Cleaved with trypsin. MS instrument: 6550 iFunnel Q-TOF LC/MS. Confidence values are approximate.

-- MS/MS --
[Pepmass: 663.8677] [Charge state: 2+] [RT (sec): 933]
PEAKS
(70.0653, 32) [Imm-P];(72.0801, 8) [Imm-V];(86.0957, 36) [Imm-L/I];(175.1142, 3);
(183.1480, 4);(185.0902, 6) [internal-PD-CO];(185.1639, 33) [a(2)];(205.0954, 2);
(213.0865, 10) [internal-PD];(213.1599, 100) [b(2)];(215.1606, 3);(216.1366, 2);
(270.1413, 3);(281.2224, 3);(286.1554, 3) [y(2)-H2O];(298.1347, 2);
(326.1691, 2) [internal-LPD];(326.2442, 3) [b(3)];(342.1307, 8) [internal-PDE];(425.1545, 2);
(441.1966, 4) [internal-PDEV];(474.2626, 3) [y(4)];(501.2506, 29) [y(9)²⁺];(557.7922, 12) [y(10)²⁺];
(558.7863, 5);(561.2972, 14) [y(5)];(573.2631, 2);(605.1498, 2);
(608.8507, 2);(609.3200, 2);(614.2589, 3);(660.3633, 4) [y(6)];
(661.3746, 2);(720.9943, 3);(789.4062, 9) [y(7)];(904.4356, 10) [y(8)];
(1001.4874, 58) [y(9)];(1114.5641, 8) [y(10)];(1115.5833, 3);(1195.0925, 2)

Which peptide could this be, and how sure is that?
#1 VLLPDEVSGLER (99%)